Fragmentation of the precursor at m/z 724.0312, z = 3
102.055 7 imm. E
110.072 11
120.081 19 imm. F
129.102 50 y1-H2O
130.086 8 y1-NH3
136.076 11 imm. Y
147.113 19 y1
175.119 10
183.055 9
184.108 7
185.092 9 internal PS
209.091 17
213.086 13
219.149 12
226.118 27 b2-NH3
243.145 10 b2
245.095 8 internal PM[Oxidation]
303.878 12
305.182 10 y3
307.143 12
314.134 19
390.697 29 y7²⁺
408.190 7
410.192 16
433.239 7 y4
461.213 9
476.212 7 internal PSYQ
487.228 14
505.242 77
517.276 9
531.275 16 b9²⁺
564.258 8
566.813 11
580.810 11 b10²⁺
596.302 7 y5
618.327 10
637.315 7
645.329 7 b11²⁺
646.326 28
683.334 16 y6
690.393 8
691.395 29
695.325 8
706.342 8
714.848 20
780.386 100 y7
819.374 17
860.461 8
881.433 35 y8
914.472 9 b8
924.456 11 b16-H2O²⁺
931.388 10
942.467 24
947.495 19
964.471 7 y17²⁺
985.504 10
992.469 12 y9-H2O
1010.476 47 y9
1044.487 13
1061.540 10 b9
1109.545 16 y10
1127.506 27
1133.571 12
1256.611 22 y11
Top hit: NKGKPM[Oxidation]LEFVETPSYQASK
Confidence: 99%
Modifications: oxidation on M6; Theoretical neutral mass: 2169.0776 Da; Error: -2.7 ppm; Bond coverage: 11 of 18; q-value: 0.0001; Protein: Nebulette (NEBL, O76041); Position in protein: 346-364; Species: Homo sapiens; Measured neutral mass: 2169.072 Da; Order not shown by the fragments: N1-K2, G3-E8, A17-S18

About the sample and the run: Material from Homo sapiens was analysed. Sample details: material: right atrium biopsy; clinical group: mitral valve regurgitation; fraction: 2. Peptides were produced with trypsin as the protease. Instrument: Q Exactive; fragmentation: HCD.